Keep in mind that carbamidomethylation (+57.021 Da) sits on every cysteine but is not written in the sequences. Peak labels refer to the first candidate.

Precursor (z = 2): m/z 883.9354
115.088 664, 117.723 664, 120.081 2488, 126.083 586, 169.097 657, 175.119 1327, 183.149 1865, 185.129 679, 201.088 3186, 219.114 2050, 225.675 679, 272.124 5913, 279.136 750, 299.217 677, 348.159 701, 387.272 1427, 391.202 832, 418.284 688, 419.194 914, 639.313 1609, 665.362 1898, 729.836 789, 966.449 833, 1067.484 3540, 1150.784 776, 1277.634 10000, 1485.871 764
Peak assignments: 175.119 y_1; 387.272 y_3; 665.362 y_5; 966.449 y_8; 1067.484 y_9; 1277.634 y_11; 639.313 y_11^2; 201.088 b_2; 272.124 b_3; 419.194 b_4; 169.097 int(AP); 219.114 int(AF); 120.081 immonium F
Likeliest peptide: AEAFAPITDADYDVIR, very strong, 99%
Mods: none
Molecular formula: C79H119N19O27
Mass error: +2.2 ppm
Matched intensity: 76%
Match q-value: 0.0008
Precursor neutral mass: 1765.856 Da

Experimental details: The sample was digested using trypsin. Instrument for these spectra: Orbitrap Fusion. Note that fragments of known charge are reported as if singly charged.